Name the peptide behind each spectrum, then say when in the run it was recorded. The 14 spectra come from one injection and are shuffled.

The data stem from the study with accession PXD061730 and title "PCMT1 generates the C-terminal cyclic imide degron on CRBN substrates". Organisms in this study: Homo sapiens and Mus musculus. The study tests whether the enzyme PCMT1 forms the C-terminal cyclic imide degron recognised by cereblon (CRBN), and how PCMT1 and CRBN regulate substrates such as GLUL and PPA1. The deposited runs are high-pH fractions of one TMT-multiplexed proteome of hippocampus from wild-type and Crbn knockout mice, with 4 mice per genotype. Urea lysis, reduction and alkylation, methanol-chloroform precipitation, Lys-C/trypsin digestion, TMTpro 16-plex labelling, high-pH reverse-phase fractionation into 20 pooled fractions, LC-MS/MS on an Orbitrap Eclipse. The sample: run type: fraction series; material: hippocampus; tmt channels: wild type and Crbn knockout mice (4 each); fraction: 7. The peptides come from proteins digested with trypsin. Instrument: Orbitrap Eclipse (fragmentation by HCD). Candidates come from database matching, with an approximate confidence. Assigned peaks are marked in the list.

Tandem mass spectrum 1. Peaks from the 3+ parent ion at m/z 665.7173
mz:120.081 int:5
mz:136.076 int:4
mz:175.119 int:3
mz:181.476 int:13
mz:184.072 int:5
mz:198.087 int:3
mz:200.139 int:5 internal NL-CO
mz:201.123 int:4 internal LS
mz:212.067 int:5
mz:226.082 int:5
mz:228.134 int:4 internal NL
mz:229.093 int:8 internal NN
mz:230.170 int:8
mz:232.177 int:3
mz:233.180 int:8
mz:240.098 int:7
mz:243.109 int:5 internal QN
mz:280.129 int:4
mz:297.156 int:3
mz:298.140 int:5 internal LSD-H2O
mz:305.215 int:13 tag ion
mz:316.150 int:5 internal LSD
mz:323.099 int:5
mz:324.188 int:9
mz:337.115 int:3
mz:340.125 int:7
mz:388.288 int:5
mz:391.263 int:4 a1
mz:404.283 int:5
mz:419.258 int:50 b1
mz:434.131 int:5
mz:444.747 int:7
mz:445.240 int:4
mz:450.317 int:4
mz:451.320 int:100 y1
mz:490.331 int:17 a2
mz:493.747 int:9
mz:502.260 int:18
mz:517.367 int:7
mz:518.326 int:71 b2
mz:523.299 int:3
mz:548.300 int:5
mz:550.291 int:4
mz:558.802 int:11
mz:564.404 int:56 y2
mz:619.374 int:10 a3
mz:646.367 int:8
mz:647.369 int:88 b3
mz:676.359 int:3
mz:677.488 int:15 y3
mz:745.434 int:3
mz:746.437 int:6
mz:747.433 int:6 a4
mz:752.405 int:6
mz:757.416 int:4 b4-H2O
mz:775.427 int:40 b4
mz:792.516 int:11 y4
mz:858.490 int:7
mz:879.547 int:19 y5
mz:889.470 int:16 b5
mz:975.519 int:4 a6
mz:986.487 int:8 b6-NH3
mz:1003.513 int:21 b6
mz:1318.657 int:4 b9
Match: (+304.21)-NVEQNNLSDLIK(+304.21) - secure, 99%
RT (min): 115.2

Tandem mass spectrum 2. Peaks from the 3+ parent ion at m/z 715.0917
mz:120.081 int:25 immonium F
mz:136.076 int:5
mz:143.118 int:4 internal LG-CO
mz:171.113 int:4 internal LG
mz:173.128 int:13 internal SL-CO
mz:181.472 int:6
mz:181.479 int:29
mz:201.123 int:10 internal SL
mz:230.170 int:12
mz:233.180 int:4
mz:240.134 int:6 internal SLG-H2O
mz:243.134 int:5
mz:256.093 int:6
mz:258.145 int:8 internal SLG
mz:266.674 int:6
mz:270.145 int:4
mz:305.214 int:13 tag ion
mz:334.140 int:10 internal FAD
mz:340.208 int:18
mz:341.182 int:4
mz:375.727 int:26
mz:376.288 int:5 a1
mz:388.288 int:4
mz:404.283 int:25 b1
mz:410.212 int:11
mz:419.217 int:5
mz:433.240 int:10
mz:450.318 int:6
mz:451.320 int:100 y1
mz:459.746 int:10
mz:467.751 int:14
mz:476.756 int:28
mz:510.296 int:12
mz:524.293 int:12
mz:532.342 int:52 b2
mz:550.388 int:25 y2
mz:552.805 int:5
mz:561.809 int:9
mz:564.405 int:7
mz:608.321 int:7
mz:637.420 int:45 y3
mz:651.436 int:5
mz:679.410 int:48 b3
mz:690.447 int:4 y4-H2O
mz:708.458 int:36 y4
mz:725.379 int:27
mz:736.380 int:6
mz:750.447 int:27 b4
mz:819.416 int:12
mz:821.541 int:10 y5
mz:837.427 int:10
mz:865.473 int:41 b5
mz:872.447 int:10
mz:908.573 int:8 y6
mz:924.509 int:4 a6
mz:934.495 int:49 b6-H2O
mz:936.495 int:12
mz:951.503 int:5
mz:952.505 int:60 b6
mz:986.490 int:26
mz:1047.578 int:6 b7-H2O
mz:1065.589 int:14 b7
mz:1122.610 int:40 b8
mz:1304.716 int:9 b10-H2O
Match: (+304.21)-VQFADSLGLSLASVK(+304.21) - secure, 99%
Apparently also in the isolation window: (+304.21)-STDQTVLEELASIK(+304.21)/3 at m/z 714.74, with y2 564.405, b3 608.321, y3 651.436, b4 736.380, b5 837.427, b6 936.495
RT (min): 152.6

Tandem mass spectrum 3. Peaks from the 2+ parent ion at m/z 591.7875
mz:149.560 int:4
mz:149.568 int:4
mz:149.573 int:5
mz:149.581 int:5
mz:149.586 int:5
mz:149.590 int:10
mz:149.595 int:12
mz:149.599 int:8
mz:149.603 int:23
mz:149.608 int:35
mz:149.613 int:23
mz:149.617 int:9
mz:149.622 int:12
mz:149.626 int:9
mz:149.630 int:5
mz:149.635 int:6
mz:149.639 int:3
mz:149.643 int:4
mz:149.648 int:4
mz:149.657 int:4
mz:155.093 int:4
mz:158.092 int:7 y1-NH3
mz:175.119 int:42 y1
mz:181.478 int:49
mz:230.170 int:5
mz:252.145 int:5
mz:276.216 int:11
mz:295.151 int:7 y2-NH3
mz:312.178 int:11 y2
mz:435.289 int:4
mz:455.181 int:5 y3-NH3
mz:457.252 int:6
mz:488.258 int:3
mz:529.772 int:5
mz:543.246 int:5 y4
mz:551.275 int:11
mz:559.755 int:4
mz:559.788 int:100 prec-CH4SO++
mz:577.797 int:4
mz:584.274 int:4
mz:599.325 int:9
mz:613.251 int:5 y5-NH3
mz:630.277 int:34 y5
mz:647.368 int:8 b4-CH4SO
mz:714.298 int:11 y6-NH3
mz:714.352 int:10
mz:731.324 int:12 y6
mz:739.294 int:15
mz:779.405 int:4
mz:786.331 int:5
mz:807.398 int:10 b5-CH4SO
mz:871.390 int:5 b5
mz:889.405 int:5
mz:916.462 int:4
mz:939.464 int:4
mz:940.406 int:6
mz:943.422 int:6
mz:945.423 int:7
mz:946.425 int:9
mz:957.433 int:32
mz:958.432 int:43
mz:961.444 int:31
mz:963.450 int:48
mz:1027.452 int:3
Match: (+304.21)-M(+15.99)TSAC(+57.02)HR - secure, 99%
RT (min): 28.3

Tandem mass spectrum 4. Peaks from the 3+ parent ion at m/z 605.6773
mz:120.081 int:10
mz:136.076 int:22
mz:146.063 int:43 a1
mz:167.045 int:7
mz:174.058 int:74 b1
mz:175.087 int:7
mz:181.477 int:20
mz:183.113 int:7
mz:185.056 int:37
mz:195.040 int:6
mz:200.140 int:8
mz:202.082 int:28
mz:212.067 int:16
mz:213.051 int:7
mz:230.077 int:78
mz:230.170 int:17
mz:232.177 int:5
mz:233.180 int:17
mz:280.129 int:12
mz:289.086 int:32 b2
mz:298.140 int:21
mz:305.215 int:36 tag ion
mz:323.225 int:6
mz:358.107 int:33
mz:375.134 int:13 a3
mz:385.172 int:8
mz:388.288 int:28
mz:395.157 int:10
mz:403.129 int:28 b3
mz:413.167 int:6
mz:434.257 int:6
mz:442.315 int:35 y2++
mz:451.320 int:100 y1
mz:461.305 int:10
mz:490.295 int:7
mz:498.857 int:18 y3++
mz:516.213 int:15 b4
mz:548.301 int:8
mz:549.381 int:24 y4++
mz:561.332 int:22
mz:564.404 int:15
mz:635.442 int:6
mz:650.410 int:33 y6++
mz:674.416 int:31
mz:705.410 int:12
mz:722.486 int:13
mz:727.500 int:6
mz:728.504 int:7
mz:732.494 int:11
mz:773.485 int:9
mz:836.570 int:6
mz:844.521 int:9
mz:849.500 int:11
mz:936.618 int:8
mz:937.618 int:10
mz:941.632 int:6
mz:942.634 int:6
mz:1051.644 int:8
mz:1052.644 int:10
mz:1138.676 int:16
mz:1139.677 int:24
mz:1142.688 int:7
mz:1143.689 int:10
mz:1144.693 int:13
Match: (+42.01)-MDNLSDTLK(+304.21)K(+304.21) - secure, 99%
RT (min): 109.7

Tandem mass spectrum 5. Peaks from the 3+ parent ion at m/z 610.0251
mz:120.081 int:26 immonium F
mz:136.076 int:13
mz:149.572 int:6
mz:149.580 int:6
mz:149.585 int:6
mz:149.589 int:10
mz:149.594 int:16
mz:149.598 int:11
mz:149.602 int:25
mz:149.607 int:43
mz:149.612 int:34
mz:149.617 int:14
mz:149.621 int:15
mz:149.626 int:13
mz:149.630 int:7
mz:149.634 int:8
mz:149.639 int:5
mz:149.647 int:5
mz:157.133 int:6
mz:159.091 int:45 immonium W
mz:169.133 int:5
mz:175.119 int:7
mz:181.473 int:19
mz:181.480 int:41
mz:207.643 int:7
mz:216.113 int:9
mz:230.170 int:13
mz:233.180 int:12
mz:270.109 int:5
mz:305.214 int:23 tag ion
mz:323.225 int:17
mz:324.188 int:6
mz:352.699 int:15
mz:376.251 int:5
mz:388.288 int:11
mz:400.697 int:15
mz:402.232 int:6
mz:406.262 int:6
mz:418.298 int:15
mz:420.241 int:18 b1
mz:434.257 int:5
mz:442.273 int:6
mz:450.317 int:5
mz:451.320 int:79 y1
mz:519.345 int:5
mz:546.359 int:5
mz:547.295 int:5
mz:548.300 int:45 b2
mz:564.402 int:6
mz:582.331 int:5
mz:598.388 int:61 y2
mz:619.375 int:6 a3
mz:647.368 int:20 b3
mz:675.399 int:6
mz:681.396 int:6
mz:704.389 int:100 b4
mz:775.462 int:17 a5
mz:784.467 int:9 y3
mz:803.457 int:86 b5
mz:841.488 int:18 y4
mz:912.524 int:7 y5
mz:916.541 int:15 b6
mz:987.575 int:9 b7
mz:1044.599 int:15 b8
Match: (+304.21)-DQVGVLAGWFK(+304.21) - secure, 99%
RT (min): 147.2

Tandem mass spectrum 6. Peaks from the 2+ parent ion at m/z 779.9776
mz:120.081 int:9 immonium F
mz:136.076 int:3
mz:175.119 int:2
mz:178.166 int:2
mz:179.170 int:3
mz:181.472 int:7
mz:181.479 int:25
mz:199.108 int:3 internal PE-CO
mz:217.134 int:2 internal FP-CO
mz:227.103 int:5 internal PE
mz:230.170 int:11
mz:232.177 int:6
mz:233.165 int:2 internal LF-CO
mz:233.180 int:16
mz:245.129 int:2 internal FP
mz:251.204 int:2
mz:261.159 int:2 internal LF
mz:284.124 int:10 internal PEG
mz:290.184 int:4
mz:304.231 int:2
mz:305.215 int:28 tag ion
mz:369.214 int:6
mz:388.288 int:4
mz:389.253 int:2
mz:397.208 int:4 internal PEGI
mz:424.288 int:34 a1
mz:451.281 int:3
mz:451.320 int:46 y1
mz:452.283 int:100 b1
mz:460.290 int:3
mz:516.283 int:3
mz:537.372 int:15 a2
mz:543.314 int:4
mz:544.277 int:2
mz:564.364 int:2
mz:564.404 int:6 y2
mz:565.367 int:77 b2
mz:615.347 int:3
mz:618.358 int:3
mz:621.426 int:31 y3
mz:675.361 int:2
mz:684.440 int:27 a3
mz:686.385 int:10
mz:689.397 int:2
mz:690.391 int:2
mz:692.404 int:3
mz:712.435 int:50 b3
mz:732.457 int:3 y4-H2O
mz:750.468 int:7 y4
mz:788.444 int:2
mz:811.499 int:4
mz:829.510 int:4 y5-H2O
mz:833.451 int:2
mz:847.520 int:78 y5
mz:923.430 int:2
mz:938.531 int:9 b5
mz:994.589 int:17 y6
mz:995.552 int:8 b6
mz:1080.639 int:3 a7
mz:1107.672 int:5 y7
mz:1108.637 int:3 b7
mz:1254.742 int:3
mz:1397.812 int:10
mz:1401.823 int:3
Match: (+304.21)-FLFPEGIK(+304.21) - secure, 99%
RT (min): 140.2

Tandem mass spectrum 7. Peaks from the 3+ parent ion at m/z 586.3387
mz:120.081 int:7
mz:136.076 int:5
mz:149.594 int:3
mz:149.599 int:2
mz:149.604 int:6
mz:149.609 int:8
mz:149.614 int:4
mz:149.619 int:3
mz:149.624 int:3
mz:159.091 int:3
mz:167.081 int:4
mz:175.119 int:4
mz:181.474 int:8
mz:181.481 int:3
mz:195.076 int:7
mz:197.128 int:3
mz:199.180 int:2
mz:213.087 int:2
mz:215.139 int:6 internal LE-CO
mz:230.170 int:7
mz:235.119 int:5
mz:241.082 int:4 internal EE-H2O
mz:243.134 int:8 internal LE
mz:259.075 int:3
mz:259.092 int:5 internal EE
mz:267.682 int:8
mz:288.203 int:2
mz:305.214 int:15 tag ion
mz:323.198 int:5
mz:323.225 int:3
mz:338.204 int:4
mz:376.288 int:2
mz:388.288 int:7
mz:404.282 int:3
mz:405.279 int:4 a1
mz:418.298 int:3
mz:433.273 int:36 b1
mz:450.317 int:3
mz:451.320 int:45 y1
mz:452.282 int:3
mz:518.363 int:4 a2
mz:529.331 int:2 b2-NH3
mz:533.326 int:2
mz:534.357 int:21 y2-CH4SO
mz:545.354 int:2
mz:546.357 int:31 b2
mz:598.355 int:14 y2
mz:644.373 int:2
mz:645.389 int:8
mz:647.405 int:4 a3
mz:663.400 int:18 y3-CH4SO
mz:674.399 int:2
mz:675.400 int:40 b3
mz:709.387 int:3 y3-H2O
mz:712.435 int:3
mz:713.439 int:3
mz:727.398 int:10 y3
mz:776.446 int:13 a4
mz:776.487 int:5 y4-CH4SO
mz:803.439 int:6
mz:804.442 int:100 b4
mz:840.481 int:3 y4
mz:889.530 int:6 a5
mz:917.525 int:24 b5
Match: (+304.21)-QLEEILEM(+15.99)K(+304.21) - secure, 99%
RT (min): 129.0

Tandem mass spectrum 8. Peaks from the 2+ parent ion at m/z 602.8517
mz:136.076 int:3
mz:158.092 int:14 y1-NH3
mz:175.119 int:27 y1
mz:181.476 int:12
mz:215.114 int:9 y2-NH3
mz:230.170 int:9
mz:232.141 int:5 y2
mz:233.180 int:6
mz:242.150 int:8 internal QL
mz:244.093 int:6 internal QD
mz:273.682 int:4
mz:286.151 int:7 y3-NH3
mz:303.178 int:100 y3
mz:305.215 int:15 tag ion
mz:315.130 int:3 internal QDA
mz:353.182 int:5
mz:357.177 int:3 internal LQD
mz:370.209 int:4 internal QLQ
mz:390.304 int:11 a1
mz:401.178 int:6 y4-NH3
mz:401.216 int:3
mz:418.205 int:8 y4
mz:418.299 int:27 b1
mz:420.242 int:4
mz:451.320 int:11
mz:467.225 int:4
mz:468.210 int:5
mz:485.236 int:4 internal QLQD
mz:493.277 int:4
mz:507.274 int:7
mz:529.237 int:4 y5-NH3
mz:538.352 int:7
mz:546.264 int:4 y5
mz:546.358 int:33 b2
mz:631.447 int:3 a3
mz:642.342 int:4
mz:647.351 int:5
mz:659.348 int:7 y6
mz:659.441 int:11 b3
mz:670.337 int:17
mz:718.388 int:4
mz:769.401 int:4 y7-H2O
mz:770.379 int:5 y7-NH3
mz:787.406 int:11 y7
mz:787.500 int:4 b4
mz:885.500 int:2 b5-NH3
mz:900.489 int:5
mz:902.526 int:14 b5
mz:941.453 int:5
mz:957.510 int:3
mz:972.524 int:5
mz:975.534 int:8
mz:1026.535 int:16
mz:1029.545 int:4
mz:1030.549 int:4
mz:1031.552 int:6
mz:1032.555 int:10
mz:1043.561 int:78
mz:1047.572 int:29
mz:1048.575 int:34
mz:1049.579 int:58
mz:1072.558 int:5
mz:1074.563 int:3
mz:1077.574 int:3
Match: (+304.21)-IQLQDAGR - secure, 99%
RT (min): 71.6

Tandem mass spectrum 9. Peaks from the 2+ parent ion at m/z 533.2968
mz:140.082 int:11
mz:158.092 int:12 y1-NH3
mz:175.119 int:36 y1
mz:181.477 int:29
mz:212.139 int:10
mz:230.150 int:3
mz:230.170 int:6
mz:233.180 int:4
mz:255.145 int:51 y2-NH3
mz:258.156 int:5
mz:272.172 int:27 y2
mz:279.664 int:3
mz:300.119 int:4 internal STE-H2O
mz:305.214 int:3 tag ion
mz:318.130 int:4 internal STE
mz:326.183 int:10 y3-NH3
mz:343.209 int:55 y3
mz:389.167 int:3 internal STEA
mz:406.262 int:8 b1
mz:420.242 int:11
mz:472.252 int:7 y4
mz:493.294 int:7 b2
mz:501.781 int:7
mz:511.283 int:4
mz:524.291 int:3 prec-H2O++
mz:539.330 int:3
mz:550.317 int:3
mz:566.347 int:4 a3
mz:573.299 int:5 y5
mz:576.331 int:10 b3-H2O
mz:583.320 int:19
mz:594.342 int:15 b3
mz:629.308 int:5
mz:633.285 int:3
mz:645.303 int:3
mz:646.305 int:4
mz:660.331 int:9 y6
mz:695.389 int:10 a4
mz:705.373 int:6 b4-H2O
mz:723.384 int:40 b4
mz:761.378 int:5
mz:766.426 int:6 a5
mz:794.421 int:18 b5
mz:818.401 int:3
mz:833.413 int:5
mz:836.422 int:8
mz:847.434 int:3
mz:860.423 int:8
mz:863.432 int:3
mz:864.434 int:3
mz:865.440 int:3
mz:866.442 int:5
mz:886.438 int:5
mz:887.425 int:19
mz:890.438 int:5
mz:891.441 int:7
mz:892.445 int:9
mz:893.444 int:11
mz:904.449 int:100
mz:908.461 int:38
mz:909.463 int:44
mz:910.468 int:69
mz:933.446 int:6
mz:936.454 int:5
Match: (+304.21)-TSTEAPR - secure, 99%
RT (min): 34.1

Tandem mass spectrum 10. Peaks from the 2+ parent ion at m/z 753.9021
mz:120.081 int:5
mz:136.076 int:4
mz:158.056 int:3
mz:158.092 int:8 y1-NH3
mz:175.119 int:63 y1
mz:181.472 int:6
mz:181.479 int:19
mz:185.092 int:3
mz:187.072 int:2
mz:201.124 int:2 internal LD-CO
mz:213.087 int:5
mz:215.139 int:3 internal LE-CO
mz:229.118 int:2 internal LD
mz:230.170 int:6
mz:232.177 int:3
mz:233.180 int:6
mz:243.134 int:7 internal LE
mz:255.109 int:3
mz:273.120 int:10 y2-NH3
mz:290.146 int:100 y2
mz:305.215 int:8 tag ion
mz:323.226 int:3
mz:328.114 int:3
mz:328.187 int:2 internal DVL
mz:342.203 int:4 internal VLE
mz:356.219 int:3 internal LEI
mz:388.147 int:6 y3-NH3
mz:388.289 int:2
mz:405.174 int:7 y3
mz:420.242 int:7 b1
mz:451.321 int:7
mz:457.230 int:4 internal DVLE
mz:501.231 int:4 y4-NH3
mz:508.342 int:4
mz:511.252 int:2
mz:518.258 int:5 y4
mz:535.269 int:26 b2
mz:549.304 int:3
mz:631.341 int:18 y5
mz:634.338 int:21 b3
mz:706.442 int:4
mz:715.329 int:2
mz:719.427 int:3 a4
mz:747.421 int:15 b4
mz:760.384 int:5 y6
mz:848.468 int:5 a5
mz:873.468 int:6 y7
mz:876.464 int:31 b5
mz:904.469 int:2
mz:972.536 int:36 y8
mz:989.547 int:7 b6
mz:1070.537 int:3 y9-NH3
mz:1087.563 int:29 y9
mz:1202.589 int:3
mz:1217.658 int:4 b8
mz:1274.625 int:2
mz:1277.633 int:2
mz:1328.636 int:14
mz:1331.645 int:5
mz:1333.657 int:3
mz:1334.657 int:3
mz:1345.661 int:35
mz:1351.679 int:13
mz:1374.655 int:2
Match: (+304.21)-DDVLEILDDR - secure, 99%
RT (min): 128.5

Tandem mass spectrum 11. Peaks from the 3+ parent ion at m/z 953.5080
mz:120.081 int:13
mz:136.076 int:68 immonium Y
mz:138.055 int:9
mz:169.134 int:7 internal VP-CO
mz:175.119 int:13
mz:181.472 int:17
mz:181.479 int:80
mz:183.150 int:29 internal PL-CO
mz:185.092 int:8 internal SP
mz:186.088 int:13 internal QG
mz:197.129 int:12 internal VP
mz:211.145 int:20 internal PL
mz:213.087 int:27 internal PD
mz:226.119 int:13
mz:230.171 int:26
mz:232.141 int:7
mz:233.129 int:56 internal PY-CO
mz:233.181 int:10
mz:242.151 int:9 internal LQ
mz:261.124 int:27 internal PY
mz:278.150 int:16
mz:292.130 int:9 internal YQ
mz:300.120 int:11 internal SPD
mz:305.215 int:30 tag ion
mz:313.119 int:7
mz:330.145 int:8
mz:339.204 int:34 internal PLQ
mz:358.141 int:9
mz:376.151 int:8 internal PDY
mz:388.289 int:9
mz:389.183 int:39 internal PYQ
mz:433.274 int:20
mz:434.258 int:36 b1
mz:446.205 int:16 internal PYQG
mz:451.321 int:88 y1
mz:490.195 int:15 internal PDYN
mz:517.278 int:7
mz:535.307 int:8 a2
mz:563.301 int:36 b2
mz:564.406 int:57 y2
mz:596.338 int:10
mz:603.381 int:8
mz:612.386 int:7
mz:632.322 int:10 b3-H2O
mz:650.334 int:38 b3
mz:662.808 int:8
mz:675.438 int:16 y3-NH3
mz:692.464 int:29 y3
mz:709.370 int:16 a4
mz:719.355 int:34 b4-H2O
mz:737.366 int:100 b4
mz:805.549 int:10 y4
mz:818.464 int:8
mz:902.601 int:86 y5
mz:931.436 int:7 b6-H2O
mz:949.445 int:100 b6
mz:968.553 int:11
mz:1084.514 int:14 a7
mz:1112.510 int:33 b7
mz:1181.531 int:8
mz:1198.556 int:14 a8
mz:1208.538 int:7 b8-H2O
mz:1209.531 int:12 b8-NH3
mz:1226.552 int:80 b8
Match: (+304.21)-EESSPDYNPYQGVSVPLQLK(+304.21) - secure, 99%
RT (min): 126.2

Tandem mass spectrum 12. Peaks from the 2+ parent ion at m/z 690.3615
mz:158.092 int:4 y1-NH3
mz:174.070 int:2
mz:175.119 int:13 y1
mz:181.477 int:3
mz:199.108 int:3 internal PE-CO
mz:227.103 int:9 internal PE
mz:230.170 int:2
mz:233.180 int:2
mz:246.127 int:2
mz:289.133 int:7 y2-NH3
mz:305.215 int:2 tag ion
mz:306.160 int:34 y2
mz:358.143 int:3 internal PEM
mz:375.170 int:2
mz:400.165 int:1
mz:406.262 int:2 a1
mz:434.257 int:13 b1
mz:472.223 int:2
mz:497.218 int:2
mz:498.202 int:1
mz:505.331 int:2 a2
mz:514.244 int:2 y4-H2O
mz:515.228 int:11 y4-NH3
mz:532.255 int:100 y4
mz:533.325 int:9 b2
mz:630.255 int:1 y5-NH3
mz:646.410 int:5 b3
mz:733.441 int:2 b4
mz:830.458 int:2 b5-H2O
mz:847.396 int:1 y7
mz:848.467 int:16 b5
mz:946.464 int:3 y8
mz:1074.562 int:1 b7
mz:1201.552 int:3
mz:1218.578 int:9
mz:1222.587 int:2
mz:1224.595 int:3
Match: (+304.21)-EVLSDPEMR - secure, 99%
RT (min): 78.7

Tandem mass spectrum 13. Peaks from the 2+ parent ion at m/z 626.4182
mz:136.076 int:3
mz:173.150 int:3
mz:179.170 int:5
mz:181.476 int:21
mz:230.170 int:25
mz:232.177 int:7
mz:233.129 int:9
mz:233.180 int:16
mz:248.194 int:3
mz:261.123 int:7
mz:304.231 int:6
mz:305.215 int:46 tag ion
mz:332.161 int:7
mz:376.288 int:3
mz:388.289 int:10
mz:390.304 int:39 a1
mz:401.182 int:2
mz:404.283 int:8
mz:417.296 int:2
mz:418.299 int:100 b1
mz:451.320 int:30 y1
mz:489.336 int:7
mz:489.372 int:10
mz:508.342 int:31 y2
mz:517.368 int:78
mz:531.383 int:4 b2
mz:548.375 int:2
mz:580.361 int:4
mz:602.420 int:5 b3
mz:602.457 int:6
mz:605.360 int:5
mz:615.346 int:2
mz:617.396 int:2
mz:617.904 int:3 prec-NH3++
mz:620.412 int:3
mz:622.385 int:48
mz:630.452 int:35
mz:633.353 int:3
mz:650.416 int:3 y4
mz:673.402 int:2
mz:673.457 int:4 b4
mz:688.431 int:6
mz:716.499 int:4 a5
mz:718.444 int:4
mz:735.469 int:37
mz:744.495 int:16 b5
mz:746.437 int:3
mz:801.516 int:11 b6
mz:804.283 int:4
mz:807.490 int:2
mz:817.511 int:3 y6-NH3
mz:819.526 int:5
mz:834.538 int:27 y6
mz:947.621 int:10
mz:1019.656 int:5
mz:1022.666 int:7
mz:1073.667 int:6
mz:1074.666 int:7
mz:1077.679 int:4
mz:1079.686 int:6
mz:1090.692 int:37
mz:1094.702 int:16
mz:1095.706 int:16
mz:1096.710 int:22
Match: (+304.21)-LLAAAGK(+304.21) - probable, 95%
RT (min): 92.9

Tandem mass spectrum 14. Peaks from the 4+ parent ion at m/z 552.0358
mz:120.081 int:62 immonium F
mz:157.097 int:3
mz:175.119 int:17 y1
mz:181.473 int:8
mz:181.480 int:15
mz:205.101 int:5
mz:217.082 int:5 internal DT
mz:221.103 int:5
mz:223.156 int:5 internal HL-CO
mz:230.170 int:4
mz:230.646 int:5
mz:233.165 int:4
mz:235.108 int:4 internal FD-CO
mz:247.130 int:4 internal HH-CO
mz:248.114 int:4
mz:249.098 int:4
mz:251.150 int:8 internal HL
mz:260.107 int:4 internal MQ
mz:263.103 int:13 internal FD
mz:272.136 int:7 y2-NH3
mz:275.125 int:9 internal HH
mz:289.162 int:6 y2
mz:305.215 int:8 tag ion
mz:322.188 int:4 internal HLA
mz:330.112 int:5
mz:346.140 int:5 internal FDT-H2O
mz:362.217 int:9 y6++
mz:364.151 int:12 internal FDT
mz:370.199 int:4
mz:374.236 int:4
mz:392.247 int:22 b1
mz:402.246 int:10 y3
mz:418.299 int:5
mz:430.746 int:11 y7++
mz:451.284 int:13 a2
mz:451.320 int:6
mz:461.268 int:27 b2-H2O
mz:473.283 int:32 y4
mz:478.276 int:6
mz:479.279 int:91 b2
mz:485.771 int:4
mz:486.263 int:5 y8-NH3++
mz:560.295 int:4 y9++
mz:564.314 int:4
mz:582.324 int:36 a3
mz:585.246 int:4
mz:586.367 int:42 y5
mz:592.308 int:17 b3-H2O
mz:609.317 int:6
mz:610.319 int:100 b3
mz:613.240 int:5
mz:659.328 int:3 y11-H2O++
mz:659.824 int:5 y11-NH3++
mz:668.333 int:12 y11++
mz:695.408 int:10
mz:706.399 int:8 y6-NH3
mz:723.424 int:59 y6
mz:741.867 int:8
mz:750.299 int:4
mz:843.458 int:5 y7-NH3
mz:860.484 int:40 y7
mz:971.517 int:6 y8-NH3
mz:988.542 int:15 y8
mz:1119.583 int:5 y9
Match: (+304.21)-SSMLFDTMQHHLALNR - secure, 99%
RT (min): 126.2